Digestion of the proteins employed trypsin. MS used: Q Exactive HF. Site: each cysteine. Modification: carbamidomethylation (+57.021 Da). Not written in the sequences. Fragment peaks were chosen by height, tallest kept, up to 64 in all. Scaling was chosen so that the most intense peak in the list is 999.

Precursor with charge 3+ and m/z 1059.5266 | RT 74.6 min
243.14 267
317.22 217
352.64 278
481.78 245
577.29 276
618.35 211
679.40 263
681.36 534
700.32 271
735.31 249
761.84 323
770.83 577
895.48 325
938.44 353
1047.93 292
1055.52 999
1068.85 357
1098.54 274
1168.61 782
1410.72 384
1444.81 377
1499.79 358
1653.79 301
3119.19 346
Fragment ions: y3 317.22 | y6 681.36 | y8 895.48 | y9 1055.52 | y10 1168.61 | y12 1410.72 | b2 243.14 | b9 938.44 | b14^2 735.31 | b15^2 770.83 | y5-NH3 577.29 | b15-H2O^2 761.84
Hits:
1. ELHDAMAGIGTDEEAIIEILCTLSNYGIK (prob. 0.90)
PTMs: only the fixed ones
Formula: C137H222N34O48S2
Precursor error: +5.1 ppm
Share of listed intensity explained: 60%
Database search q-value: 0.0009
Measured neutral mass: 3175.558 Da
Order not shown by the fragments: E1-L2, H3-I9, G10-E14, E18-I19, T22-L23, S24-Y26, G27-K29